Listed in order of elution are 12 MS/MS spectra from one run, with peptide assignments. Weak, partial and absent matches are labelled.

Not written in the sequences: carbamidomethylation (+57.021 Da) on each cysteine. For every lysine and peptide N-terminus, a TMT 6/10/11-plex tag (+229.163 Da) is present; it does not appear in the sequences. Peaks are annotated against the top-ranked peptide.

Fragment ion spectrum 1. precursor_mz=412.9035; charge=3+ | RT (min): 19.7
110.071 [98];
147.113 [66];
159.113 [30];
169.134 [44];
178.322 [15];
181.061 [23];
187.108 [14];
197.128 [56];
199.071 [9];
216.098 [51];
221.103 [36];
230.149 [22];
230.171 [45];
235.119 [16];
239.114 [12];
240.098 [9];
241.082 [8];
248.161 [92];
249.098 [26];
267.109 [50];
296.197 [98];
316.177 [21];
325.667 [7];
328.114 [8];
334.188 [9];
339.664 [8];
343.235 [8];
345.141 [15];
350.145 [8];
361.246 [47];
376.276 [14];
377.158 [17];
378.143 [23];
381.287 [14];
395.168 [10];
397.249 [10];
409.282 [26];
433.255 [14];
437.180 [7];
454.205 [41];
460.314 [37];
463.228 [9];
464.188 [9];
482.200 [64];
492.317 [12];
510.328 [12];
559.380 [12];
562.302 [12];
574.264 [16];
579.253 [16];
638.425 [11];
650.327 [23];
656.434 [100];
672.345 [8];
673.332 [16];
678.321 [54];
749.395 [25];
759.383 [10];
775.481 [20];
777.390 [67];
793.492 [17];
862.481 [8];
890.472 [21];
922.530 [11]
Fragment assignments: -
Candidate sequences: unknown

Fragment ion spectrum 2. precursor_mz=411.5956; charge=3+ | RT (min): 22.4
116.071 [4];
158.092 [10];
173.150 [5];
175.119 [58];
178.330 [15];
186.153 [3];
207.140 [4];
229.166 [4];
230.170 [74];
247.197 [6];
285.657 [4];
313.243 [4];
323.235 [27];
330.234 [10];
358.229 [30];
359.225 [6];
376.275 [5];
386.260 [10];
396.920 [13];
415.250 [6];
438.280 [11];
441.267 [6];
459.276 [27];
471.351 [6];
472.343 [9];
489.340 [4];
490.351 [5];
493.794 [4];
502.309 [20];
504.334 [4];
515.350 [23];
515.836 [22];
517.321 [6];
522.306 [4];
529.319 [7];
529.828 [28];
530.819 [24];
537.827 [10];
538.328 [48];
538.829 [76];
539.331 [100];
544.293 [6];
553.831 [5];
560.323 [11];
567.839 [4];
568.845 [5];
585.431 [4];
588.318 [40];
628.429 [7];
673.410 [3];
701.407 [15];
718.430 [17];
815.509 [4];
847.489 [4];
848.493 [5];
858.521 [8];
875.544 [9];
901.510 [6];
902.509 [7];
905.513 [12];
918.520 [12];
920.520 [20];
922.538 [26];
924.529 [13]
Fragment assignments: -
Candidate sequences: not identified

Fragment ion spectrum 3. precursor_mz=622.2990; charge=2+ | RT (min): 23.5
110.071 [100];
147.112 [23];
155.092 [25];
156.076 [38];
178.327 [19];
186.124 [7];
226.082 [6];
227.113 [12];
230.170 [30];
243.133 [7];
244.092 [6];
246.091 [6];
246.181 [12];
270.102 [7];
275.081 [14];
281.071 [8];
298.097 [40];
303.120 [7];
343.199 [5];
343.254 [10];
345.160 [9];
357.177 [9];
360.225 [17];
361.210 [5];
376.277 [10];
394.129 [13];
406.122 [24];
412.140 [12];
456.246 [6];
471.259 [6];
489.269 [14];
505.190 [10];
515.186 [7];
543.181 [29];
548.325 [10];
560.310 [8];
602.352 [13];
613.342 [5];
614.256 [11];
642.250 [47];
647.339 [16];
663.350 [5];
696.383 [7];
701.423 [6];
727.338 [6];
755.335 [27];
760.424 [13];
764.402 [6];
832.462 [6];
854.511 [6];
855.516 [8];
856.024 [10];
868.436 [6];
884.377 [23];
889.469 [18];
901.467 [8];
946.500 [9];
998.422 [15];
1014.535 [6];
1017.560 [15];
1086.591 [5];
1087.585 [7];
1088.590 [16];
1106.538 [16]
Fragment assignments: -
Candidate sequences: unidentified

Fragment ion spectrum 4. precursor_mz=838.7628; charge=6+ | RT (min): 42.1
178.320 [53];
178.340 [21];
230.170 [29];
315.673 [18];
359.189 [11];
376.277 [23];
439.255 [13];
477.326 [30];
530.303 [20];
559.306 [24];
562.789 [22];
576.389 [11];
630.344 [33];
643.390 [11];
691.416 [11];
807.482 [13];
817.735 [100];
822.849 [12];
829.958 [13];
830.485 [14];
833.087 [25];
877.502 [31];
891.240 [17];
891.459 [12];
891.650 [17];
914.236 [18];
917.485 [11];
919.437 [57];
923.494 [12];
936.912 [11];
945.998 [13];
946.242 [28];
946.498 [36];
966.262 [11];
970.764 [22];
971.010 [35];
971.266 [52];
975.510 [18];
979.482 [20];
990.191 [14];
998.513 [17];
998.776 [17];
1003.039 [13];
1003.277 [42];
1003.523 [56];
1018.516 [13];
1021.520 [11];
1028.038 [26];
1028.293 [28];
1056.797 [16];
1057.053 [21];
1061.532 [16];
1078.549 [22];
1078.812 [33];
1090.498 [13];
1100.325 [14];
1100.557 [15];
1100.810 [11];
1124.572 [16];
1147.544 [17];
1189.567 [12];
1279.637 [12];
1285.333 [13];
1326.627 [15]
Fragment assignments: -
Candidate sequences: unassigned

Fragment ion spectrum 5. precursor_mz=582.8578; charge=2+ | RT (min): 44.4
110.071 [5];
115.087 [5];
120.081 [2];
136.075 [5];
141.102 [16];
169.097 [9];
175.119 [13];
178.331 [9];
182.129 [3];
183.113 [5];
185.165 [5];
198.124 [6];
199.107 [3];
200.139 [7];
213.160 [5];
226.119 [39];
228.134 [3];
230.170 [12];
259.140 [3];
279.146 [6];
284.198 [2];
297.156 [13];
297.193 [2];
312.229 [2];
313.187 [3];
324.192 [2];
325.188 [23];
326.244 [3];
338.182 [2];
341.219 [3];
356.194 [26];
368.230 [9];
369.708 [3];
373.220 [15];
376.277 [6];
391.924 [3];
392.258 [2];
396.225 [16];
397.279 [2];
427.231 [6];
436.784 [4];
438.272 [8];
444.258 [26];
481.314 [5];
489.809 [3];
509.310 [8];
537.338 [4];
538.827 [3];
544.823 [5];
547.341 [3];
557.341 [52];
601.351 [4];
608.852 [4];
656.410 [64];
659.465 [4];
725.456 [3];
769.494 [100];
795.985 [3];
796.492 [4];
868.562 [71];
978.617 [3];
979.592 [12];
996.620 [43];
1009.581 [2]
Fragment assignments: -
Candidate sequences: unidentified

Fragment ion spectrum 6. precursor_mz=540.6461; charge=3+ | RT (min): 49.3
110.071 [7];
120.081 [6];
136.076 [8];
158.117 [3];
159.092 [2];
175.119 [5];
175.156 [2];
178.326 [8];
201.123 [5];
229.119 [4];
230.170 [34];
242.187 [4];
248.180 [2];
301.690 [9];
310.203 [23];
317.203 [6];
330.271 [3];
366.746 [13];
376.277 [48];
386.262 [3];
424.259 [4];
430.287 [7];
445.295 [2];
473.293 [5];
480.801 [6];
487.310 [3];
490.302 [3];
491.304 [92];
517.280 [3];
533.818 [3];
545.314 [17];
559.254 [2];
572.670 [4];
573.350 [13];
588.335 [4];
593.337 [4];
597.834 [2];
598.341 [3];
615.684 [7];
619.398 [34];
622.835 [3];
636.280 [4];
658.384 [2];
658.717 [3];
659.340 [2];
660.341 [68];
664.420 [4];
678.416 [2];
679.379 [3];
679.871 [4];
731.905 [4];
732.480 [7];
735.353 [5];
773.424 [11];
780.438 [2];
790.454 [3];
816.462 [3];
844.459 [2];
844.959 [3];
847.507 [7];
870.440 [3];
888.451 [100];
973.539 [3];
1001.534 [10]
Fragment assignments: -
Candidate sequences: no peptide assigned

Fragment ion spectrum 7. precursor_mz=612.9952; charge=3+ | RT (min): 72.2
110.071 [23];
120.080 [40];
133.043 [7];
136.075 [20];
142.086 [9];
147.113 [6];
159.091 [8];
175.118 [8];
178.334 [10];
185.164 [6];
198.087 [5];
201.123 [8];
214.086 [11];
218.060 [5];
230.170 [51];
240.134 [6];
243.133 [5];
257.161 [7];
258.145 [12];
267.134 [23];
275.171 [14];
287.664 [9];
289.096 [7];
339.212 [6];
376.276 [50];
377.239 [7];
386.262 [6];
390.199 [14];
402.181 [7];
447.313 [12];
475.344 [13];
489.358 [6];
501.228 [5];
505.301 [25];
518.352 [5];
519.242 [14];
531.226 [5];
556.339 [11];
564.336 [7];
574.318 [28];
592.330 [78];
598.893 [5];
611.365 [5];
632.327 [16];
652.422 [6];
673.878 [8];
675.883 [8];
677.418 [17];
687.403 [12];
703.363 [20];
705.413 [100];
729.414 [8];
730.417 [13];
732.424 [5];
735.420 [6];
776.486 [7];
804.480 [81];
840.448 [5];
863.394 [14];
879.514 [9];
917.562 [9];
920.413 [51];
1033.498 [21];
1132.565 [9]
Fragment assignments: -
Candidate sequences: not identified

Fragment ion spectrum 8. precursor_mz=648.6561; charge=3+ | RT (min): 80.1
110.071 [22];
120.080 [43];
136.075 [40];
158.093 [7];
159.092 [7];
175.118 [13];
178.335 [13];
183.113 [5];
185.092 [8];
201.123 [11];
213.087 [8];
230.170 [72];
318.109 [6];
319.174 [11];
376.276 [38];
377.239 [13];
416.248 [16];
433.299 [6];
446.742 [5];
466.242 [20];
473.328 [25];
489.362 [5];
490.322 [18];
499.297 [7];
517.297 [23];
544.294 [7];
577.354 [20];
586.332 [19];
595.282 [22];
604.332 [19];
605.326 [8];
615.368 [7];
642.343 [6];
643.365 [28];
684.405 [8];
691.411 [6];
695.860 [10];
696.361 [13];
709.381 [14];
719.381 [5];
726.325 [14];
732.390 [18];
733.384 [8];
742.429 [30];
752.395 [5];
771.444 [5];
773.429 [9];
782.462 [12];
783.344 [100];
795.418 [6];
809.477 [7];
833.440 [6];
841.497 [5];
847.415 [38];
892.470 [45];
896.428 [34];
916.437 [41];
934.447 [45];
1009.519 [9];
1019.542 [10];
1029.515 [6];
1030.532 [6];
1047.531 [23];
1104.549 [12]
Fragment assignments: -
Candidate sequences: none found
Seems to contain ions of: WTSQDSLLGMEFSGR, 3+, precursor 648.32. Ions: 175.118: y1, 319.174: y3, 466.242: y4, 517.297: b2, 595.282: y5, 604.332: b3, 726.325: y6, 732.390: b4, 783.344: y7, 847.415: b5, 896.428: y8, 934.447: b6, 1009.519: y9, 1047.531: b7

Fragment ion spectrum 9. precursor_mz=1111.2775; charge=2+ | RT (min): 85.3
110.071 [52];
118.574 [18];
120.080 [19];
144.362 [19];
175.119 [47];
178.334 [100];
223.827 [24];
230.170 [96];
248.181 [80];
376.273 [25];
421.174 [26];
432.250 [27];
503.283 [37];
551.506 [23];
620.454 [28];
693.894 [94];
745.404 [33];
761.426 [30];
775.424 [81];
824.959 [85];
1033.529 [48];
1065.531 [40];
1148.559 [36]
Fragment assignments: -
Candidate sequences: unidentified

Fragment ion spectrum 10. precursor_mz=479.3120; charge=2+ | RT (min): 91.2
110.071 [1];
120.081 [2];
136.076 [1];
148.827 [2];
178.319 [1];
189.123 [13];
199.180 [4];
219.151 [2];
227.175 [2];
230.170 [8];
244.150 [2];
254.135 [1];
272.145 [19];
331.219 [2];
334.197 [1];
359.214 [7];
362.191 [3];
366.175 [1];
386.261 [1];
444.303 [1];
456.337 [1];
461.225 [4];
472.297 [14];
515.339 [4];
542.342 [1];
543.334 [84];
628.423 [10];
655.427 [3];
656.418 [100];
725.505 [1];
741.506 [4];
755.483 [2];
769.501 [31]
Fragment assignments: -
Candidate sequences: unassigned

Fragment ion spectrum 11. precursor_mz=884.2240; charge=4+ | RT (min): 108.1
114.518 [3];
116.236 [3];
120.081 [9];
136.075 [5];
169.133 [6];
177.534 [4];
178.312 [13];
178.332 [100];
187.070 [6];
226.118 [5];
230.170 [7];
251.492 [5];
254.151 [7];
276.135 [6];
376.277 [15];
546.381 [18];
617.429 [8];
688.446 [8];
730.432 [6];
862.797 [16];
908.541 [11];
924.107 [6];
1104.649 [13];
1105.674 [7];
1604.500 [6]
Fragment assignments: -
Candidate sequences: no confident match

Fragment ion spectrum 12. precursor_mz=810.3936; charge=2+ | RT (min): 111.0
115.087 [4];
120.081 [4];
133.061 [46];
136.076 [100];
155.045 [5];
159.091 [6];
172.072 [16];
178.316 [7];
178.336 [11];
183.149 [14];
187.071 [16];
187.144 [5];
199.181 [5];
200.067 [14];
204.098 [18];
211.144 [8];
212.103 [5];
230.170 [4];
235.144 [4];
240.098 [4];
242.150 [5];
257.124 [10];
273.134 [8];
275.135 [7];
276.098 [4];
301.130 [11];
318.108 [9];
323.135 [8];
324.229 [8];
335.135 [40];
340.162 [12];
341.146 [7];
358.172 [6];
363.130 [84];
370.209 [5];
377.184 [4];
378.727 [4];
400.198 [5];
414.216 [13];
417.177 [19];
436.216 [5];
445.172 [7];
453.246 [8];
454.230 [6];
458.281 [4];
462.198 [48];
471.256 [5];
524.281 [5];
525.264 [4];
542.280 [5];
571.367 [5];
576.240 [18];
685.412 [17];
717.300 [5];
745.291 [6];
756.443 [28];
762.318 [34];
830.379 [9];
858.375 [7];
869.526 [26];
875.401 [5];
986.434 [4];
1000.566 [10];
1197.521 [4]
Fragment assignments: -
Candidate sequences: unassigned

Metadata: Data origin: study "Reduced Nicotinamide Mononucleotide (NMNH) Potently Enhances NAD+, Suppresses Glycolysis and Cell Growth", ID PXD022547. Derived from Homo sapiens. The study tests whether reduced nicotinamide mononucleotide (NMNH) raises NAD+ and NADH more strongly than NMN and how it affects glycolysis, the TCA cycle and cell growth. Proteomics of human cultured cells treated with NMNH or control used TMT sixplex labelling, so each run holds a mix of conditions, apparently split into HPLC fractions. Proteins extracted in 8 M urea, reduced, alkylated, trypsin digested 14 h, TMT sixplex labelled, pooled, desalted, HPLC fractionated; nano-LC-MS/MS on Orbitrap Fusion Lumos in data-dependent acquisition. Conditions of this sample: material: cultured cells. The protease used was trypsin. Fragment spectra were generated by HCD and measured on Orbitrap Fusion Lumos.